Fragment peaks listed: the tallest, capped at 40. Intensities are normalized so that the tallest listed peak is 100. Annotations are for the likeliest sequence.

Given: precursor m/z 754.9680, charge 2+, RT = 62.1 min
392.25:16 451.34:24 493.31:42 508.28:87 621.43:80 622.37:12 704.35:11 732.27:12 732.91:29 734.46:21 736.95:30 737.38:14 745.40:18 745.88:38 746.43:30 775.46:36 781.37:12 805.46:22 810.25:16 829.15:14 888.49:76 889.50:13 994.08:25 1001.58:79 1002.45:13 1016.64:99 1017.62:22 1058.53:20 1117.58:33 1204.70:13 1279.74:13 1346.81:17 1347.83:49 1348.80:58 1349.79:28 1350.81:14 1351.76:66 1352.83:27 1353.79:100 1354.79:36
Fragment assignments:
y1+: 451.34
y2+: 508.28
y3+: 621.43
y4+: 734.46
y5+: 805.46
y7+: 1016.64
y8+: 1117.58
b1+: 392.25
b2+: 493.31
b4+: 704.35
b5+: 775.46
b6+: 888.49
b7+: 1001.58
b8+: 1058.53
precursor-H2O++: 745.88
y3+ isotope: 622.37
b6+ isotope: 889.50
b7+ isotope: 1002.45
y7+ isotope: 1017.62
Proposed peptide: [+304.2071]-STPNAILGK[+304.2071]
How sure: 99%
Elemental formula: C55[13C]14H119N13[15N]4O19
Theoretical neutral mass: 1507.9219 Da
Precursor error: -0.3 ppm
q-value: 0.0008
Protein: Protein-glutamine gamma-glutamyltransferase 4 (TGM4, A0A5F8AHV0)
Position in protein: 107-115
Neutral mass: 1507.921 Da
Termini: one end was not made by the enzyme
Residues whose order the peaks leave open: P3-N4

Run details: Taxon: Macaca mulatta. Recorded for this sample: run type: fraction series; material: seminal fluid; mixed conditions: pre-THC, moderate THC, heavy THC and post-discontinuation samples plus pooled reference. Enzymatic digestion was performed using trypsin. Mass spectrometer used: Orbitrap Fusion. Fragment tolerance: 0.5 m/z.